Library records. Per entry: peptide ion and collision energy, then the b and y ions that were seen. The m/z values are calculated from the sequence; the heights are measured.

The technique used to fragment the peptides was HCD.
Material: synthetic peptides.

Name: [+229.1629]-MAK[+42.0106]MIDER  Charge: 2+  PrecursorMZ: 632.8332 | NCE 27
(175.119, 130) = y1
(304.162, 1000) = y2
(361.211, 50) = b1
(419.188, 10) = y3
(432.248, 30) = b2
(602.353, 70) = b3
(733.394, 50) = b4
(833.419, 20) = y6
(846.478, 30) = b5
(904.456, 30) = y7
(961.505, 480) = b6
(1090.547, 30) = b7

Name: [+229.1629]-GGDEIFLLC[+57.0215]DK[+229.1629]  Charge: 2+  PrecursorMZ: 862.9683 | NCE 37
(287.192, 90) = b1
(344.213, 70) = b2
(376.276, 1000) = y1
(459.240, 900) = b3
(491.303, 180) = y2
(588.283, 840) = b4
(651.333, 430) = y3
(701.367, 620) = b5
(764.417, 370) = y4
(848.435, 770) = b6
(877.501, 240) = y5
(961.519, 530) = b7
(1024.570, 260) = y6
(1074.603, 240) = b8
(1137.654, 90) = y7
(1234.634, 50) = b9
(1266.697, 130) = y8
(1349.661, 220) = b10
(1438.745, 20) = y10

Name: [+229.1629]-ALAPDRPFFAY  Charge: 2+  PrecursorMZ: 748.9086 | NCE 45
(182.081, 150) = y1
(253.118, 80) = y2
(301.207, 880) = b1
(400.187, 30) = y3
(414.291, 780) = b2
(427.258, 40) = b6++
(485.328, 1000) = b3
(644.308, 50) = y5
(697.408, 180) = b5
(800.409, 150) = y6
(1012.489, 40) = y8
(1083.526, 20) = y9
(1196.610, 20) = y10

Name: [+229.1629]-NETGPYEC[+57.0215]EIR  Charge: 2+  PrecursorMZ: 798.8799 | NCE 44
(175.119, 990) = y1
(288.203, 1000) = y2
(344.213, 540) = b1
(417.246, 70) = y3
(473.256, 600) = b2
(574.303, 390) = b3
(577.276, 380) = y4
(631.325, 1000) = b4
(706.319, 70) = y5
(728.378, 60) = b5
(869.382, 70) = y6
(891.441, 250) = b6
(966.435, 130) = y7
(1020.484, 200) = b7
(1023.456, 220) = y8
(1124.504, 220) = y9
(1180.514, 70) = b8
(1253.547, 80) = y10
(1309.557, 50) = b9
(1422.641, 90) = b10

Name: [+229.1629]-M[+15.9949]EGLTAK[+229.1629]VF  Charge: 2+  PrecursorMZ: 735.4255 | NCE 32
(377.206, 404) = b1
(506.248, 340) = b2
(563.270, 106) = b3
(603.352, 1000) = b7++
(622.413, 638) = y3
(652.886, 958) = b8++
(676.354, 234) = b4
(693.450, 1000) = y4
(794.497, 830) = y5
(848.439, 149) = b6
(907.581, 234) = y6
(964.603, 894) = y7
(1093.646, 724) = y8

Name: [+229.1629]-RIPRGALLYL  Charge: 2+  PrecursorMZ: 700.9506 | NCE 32
(132.102, 20) = y1
(295.165, 270) = y2
(386.271, 510) = b1
(405.269, 80) = b5++
(440.788, 90) = b6++
(497.330, 190) = b7++
(499.355, 110) = b2
(553.872, 450) = b8++
(635.403, 1000) = b9++
(752.509, 70) = b4
(902.546, 220) = y8
(1015.630, 270) = y9

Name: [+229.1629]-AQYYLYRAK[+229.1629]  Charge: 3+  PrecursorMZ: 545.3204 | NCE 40
(301.207, 320) = b1
(302.211, 80) = y3++
(376.276, 760) = y1
(383.742, 60) = y4++
(429.266, 840) = b2
(440.284, 50) = y5++
(447.313, 780) = y2
(521.816, 90) = y6++
(592.329, 1000) = b3
(594.324, 230) = b7++
(603.348, 190) = y7++
(667.377, 260) = y8++
(755.393, 680) = b4
(868.477, 320) = b5
(1031.540, 120) = b6
(1042.625, 60) = y6

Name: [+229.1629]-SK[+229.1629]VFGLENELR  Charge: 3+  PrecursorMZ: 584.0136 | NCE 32
(175.119, 200) = y1
(288.203, 550) = y2
(317.202, 20) = b1
(337.734, 70) = b2++
(387.268, 120) = b3++
(460.802, 120) = b4++
(489.313, 90) = b5++
(531.289, 80) = y4
(545.855, 130) = b6++
(610.376, 270) = b7++
(660.331, 20) = y5
(667.398, 260) = b8++
(717.419, 60) = y10++
(731.919, 1000) = b9++
(773.415, 20) = y6
(788.461, 150) = b10++
(830.437, 80) = y7
(977.505, 70) = y8
(1076.573, 30) = y9

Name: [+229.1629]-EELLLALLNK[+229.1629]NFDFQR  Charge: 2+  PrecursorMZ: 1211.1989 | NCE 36
(175.119, 240) = y1
(303.178, 50) = y2
(359.213, 290) = b1
(450.246, 970) = y3
(488.255, 720) = b2
(565.273, 90) = y4
(601.339, 860) = b3
(649.346, 50) = y8++
(705.888, 20) = y9++
(712.341, 70) = y5
(714.424, 1000) = b4
(762.430, 50) = y10++
(797.949, 80) = y11++
(826.384, 100) = y6
(827.508, 650) = b5
(854.491, 90) = y12++
(855.532, 40) = b11++
(898.545, 700) = b6
(911.033, 60) = y13++
(967.575, 80) = y14++
(986.580, 200) = b13++
(1011.629, 320) = b7
(1032.096, 120) = y15++
(1060.114, 30) = b14++
(1124.143, 90) = b15++
(1124.713, 170) = b8
(1183.642, 150) = y7
(1297.685, 300) = y8
(1410.769, 290) = y9
(1523.853, 240) = y10
(1594.890, 330) = y11
(1707.974, 240) = y12
(1710.057, 30) = b11
(1821.058, 120) = y13
(1934.142, 40) = y14
(1972.152, 100) = b13

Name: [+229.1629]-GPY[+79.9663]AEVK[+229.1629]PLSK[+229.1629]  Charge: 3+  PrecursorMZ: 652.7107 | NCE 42
(287.192, 500) = b1
(337.226, 20) = y4++
(376.276, 240) = y1
(384.244, 10) = b2
(463.308, 330) = y2
(515.855, 170) = y5++
(565.389, 130) = y6++
(576.392, 90) = y3
(627.274, 60) = b3
(629.910, 40) = y7++
(642.344, 230) = b7++
(665.429, 50) = y8++
(673.445, 1000) = y4
(690.870, 20) = b8++
(698.311, 90) = b4
(790.928, 10) = b10++
(827.354, 170) = b5
(835.470, 90) = y10++
(926.422, 90) = b6
(1030.703, 50) = y5
(1258.813, 20) = y7
(1329.851, 20) = y8
(1572.880, 10) = y9